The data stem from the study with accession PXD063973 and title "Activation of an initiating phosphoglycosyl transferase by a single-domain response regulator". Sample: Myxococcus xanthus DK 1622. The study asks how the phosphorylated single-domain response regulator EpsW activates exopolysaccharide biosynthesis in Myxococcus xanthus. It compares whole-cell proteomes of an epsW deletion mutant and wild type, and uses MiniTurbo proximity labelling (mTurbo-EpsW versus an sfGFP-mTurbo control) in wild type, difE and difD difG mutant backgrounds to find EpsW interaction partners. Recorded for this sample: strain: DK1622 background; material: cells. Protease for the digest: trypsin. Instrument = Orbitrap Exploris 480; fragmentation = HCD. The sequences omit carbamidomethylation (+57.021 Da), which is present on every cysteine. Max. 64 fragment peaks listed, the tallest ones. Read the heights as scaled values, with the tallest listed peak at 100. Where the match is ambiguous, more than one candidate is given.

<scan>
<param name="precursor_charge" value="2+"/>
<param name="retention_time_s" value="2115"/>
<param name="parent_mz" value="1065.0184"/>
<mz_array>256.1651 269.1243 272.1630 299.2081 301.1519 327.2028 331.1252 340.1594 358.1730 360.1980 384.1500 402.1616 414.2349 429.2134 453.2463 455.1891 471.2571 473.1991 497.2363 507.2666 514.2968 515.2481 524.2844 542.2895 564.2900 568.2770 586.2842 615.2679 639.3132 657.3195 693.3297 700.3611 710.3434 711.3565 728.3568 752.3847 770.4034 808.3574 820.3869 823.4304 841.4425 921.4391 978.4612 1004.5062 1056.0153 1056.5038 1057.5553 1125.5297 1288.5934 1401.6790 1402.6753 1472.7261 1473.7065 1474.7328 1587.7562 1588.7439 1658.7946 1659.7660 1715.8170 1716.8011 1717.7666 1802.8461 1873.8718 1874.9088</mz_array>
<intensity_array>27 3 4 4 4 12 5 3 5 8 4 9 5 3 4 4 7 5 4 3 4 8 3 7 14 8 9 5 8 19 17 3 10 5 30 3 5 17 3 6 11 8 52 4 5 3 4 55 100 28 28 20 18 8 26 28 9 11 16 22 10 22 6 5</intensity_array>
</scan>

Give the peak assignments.
| m/z | ion |
|---|---|
| 360.1980 | y3 |
| 507.2666 | y4 |
| 564.2900 | y5 |
| 693.3297 | y6 |
| 808.3574 | y7 |
| 921.4391 | y8 |
| 978.4612 | y9 |
| 1125.5297 | y10 |
| 1288.5934 | y11 |
| 1401.6790 | y12 |
| 1472.7261 | y13 |
| 1587.7562 | y14 |
| 1658.7946 | y15 |
| 1715.8170 | y16 |
| 1802.8461 | y17 |
| 1873.8718 | y18 |
| 256.1651 | b3 |
| 327.2028 | b4 |
| 414.2349 | b5 |
| 471.2571 | b6 |
| 542.2895 | b7 |
| 657.3195 | b8 |
| 728.3568 | b9 |
| 841.4425 | b10 |
| 1004.5062 | b11 |
| 453.2463 | b6-H2O |
| 524.2844 | b7-H2O |
| 639.3132 | b8-H2O |
| 710.3434 | b9-H2O |
| 823.4304 | b10-H2O |
| 299.2081 | a4 |
| 514.2968 | a7 |
| 700.3611 | a9 |
| 1056.0153 | prec-H2O²⁺ |
| 1056.5038 | prec-NH3²⁺ |
| 331.1252 | int SGAD |
| 1402.6753 | y12+i |

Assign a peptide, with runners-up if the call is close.
  AALASGADAIYFGLDEGFNAR (confidence 0.99)

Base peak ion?
The ion at m/z 1288.5934 is y11, corresponding to the last 11 residues (YFGLDEGFNAR), charge 1+.

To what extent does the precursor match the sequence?
The computed m/z is 1065.0185; the error is therefore -0.1 ppm.